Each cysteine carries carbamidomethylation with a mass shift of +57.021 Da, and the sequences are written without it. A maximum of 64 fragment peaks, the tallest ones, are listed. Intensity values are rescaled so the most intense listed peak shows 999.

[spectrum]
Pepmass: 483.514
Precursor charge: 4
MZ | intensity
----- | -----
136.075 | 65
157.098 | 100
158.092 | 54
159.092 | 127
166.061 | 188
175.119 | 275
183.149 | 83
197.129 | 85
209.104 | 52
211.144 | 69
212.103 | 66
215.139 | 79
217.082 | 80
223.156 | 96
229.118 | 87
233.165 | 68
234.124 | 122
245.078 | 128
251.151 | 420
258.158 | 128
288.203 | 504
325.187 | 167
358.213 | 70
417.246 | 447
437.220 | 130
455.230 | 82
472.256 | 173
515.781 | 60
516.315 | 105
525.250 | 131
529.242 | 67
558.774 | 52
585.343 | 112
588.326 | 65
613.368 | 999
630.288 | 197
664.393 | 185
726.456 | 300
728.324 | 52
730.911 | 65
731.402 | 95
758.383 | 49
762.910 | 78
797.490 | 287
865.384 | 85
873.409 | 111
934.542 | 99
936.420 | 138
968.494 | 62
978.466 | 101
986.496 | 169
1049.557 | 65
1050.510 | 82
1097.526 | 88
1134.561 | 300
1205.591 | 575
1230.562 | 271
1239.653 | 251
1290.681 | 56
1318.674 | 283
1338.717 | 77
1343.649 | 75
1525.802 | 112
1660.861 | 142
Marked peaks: 613.368 [y5], 1205.591 [b11], 288.203 [y2], 417.246 [y3], 251.151 [int IH], 726.456 [y6], 1134.561 [b10], 797.490 [y7], 1318.674 [b12], 175.119 [y1], 1239.653 [y11], 159.092 [imm W], 516.315 [y4], 157.098 [b2], 934.542 [y8], 223.156 [int IH-CO], 731.402 [y13-CH4SO^2 13C], 229.118 [int VE], 197.129 [int PV], 183.149 [int LP-CO], 762.910 [y13^2], 1338.717 [y12], 211.144 [int LP], 730.911 [y13-CH4SO^2], 1290.681 [a12], 158.092 [y1-NH3], 209.104 [int HA], 558.774 [b10-H2O^2]
Candidate: GVIHWVSAM[+15.9949]HALPVEIR
Assignment confidence: confident, 99%
Molecular formula: C88H139N25O22S | Calculated mass: 1930.0247 Da | Explained intensity: 60% | Source protein: Glutamine--tRNA ligase (glnS, A0A7H8UJB4) | Taxon: Enterobacter cloacae | Measured neutral mass: 1930.027 Da | Order not fixed by the main ion series: G1-V2, I3-H4, S7-M9

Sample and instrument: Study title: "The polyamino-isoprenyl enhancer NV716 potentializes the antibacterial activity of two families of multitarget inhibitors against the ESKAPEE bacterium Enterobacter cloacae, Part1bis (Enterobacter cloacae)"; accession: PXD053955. Sample: Enterobacter cloacae. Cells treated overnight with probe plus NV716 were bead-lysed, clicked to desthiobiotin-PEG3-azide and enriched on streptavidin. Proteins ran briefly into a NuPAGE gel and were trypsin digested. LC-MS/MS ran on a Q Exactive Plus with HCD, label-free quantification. Conditions of this sample: strain: ATCC 23355; material: cell lysate; extract: streptavidin enrichment of click-labelled proteins. Proteins were digested with trypsin. The peptides were measured on Q Exactive Plus. The software merged each recognised isotope cluster into one peak at charge 1.